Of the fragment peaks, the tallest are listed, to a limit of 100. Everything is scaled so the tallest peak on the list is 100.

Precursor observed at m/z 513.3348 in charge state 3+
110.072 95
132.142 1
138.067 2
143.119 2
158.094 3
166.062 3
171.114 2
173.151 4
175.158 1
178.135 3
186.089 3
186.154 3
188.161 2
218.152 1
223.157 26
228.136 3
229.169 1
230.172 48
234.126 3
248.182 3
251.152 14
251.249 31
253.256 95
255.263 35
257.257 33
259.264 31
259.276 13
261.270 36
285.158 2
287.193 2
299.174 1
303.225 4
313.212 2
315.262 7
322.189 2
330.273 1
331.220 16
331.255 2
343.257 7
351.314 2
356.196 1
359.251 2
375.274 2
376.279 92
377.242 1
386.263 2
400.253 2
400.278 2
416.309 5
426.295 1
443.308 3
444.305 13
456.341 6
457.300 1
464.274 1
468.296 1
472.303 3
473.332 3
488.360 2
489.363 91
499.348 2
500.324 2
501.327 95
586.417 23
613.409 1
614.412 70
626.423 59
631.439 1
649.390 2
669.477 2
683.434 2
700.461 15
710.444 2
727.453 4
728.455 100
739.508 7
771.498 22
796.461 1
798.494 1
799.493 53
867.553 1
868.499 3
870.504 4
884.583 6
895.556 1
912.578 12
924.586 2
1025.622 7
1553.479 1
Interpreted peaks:
ion	m/z
y1	376.279
y2	489.363
y3	626.423
y4	739.508
y6	924.586
b1	331.220
b2	444.305
b3	501.327
b4	614.412
b5	728.455
b6	799.493
b7	912.578
y1-NH3	359.251
b2-H2O	426.295
b5-H2O	710.444
b7-NH3	895.556
a1	303.225
a2	416.309
a3	473.332
a4	586.417
a5	700.461
a6	771.498
a7	884.583
int(LG-CO)	143.119
int(NA-CO)	158.094
int(LG)	171.114
int(NA)	186.089
int(LH-CO)	223.157
int(IN)	228.136
int(LH)	251.152
int(GIN)	285.158
int(INA)	299.174
int(ALH)	322.189
int(GINA)	356.196
imm(H)	110.072
cleaved tag	230.172
Top candidate: (tmt)-TLGINALHIK(tmt) - confident
Molecular formula: C65[13C]8H126N16[15N]2O17 | Error: +4.4 ppm | Bond coverage: 9 of 9 | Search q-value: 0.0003 | From protein: Small subunit ribosomal protein S14e (MGAL_10B035440, A0A8B6EGQ2) | Position in protein: 95-104 | Organism: Mytilus galloprovincialis | Order not fixed by the main ion series: none

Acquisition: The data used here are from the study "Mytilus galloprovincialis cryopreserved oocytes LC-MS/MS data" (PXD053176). Sample origin: Mytilus galloprovincialis. Sample conditions: material: oocytes; multiplexed conditions: seawater control, DMSO 1.5 M, ethylene glycol 1.5 M, each cryoprotectant with flash freezing or monitored slow freezing; fraction: 8. Digestion protease: trypsin. The mass spectrometer was LTQ Orbitrap Elite.